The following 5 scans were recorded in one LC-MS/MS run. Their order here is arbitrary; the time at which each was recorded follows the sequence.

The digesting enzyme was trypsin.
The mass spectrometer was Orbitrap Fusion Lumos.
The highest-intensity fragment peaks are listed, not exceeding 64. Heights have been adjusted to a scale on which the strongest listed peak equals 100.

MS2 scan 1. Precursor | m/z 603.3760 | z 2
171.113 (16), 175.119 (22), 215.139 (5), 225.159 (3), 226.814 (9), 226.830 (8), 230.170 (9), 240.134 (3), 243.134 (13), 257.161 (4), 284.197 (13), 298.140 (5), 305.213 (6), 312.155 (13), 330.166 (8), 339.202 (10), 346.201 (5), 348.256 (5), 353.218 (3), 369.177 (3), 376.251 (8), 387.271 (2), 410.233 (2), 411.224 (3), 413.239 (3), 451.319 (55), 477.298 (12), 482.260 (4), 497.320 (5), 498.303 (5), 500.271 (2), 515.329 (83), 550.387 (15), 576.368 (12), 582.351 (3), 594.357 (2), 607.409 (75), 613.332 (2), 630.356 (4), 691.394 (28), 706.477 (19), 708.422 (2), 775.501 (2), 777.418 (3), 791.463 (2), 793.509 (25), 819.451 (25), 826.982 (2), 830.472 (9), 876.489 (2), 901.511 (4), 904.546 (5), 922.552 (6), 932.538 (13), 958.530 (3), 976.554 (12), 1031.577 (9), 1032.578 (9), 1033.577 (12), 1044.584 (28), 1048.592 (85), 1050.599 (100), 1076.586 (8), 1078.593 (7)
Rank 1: AVLESVGVK[+304.2071], very high, 99%
Fragment assignments: 171.113 -> b2 | 284.197 -> b3 | 305.213 -> intact tag | 312.155 -> int(LES-18) | 330.166 -> int(LES) | 413.239 -> b4 | 451.319 -> y1 | 482.260 -> b5-18 | 500.271 -> b5 | 550.387 -> y2 | 607.409 -> y3 | 706.477 -> y4 | 775.501 -> y5-18 | 793.509 -> y5 | 904.546 -> y6-18 | 922.552 -> y6
Elution time: 53.7 minutes

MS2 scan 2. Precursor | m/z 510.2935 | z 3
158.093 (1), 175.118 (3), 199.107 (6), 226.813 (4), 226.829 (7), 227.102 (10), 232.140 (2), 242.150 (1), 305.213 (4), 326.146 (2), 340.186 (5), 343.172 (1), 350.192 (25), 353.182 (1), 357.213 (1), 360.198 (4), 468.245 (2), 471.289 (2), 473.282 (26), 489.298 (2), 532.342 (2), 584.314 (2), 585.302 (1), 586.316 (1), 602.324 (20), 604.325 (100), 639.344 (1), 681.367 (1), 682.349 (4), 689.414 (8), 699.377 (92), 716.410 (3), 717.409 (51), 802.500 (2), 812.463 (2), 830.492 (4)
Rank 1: [+304.2071]-PSDLIPELQGR, very high, 99%
Fragment assignments: 158.093 -> y1-17 | 175.118 -> y1 | 199.107 -> int(PE-28) | 227.102 -> int(PE) | 232.140 -> y2 | 242.150 -> int(LQ) | 305.213 -> intact tag | 340.186 -> int(IPE) | 343.172 -> y3-17 | 350.192 -> y6(2+) | 360.198 -> y3 | 468.245 -> int(PELQ) | 471.289 -> b2-18 | 473.282 -> y4 | 489.298 -> b2 | 584.314 -> y5-18 | 585.302 -> y5-17 | 586.316 -> b3-18 | 602.324 -> y5 | 604.325 -> b3 | 681.367 -> y6-18 | 682.349 -> y6-17 | 689.414 -> a4 | 699.377 -> y6 | 717.409 -> b4 | 802.500 -> a5 | 812.463 -> y7 | 830.492 -> b5
Elution time: 74.7 minutes

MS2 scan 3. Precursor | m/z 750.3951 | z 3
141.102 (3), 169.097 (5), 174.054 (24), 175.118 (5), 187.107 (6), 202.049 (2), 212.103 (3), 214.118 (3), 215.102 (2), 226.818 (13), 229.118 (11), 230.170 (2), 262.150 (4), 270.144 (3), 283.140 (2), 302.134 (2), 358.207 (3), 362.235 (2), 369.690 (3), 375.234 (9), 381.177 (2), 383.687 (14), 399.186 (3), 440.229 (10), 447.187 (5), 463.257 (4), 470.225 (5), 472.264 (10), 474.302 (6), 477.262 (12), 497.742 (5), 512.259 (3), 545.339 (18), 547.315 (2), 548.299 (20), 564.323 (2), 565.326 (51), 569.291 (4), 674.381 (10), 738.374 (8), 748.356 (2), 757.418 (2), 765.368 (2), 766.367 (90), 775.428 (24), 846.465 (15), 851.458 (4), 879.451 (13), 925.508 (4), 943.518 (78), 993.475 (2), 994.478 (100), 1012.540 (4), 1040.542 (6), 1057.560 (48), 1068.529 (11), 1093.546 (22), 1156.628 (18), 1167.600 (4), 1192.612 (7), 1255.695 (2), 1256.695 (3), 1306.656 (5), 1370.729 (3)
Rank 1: [+304.2071]-GDAW[+31.9898]IDVVNPATEAVISR, high, 90%
Fragment assignments: 141.102 -> int(PA-28) | 169.097 -> int(PA) | 175.118 -> y1 | 187.107 -> int(DV-28) | 212.103 -> int(NP) | 214.118 -> int(VN) | 215.102 -> int(DV) | 229.118 -> int(ID) | 262.150 -> y2 | 270.144 -> int(PAT) | 283.140 -> int(NPA) | 302.134 -> int(ATE) | 358.207 -> y3-17 | 362.235 -> b1 | 375.234 -> y3 | 399.186 -> int(PATE) | 447.187 -> int(W[+31.9898]ID) | 463.257 -> y9-18(2+) | 470.225 -> int(PATEA) | 472.264 -> y9(2+) | 474.302 -> y4 | 477.262 -> b2 | 545.339 -> y5 | 548.299 -> b3 | 569.291 -> int(PATEAV) | 674.381 -> y6 | 738.374 -> a4 | 748.356 -> b4-18 | 757.418 -> y7-18 | 766.367 -> b4 | 775.428 -> y7 | 846.465 -> y8 | 851.458 -> a5 | 879.451 -> b5 | 925.508 -> y9-18 | 943.518 -> y9 | 994.478 -> b6 | 1040.542 -> y10-17 | 1057.560 -> y10 | 1093.546 -> b7 | 1156.628 -> y11 | 1192.612 -> b8 | 1255.695 -> y12 | 1256.695 -> y12 iso1 | 1306.656 -> b9 | 1370.729 -> y13
Elution time: 80.0 minutes

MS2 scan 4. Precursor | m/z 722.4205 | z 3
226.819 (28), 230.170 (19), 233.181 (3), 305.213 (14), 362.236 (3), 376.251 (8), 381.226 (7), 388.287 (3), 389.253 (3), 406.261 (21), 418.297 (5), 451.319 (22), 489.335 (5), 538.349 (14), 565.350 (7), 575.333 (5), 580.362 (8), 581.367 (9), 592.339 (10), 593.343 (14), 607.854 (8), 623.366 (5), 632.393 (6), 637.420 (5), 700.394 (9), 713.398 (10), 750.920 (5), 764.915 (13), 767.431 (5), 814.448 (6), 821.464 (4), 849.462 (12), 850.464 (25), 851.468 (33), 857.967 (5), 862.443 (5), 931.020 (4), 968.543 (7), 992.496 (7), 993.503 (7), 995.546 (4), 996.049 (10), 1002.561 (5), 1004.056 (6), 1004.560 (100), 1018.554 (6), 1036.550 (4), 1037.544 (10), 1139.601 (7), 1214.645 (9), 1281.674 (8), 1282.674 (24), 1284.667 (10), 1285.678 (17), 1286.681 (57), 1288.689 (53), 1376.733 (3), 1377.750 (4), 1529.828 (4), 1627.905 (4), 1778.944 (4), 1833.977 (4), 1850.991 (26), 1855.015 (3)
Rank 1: [+304.2071]-LVDRPTVQ[+0.9840]ANEVSK[+304.2071], high, 90%
Fragment assignments: 305.213 -> intact tag | 418.297 -> b1 | 451.319 -> y1 | 538.349 -> y2 | 607.854 -> b8(2+) | 632.393 -> b3 | 637.420 -> y3 | 700.394 -> b10(2+) | 764.915 -> b11(2+) | 767.431 -> y11(2+) | 814.448 -> b12(2+) | 857.967 -> b13(2+) | 1377.750 -> y10 | 1627.905 -> b12
Elution time: 54.7 minutes

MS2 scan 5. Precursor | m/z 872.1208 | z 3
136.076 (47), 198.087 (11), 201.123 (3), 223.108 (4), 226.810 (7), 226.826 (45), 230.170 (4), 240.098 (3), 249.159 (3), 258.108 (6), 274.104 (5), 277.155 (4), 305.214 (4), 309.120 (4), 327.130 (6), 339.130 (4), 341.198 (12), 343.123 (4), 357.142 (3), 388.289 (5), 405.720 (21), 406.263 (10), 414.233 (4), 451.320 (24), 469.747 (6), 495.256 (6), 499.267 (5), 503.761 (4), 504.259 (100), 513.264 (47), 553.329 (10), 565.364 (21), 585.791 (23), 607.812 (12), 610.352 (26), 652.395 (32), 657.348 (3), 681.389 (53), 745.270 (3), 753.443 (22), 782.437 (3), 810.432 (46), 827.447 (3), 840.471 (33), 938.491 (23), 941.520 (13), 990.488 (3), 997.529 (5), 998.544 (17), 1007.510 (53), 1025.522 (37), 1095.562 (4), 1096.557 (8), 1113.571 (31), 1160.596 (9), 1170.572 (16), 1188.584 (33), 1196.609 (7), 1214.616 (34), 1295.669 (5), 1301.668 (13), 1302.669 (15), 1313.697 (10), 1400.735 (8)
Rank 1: [+304.2071]-TFGAEQSYIVTN[+0.9840]GTSTSNK[+304.2071], very high, 99%
Fragment assignments: 136.076 -> immonium Y | 201.123 -> int(VT) | 240.098 -> int(EQ-18) | 249.159 -> int(YI-28) | 258.108 -> int(EQ) | 274.104 -> int(TN[+0.9840]G) | 277.155 -> int(YI) | 305.214 -> intact tag | 406.263 -> b1 | 451.320 -> y1 | 553.329 -> b2 | 565.364 -> y2 | 607.812 -> y9(2+) | 610.352 -> b3 | 652.395 -> y3 | 657.348 -> y10(2+) | 681.389 -> b4 | 753.443 -> y4 | 782.437 -> a5 | 810.432 -> b5 | 840.471 -> y5 | 938.491 -> b6 | 941.520 -> y6 | 997.529 -> a7 | 998.544 -> y7 | 1007.510 -> b7-18 | 1025.522 -> b7 | 1095.562 -> y8-18 | 1113.571 -> y8 | 1160.596 -> a8 | 1170.572 -> b8-18 | 1188.584 -> b8 | 1196.609 -> y9-18 | 1214.616 -> y9 | 1295.669 -> y10-18 | 1301.668 -> b9 | 1302.669 -> b9 iso1 | 1313.697 -> y10 | 1400.735 -> b10
Elution time: 63.0 minutes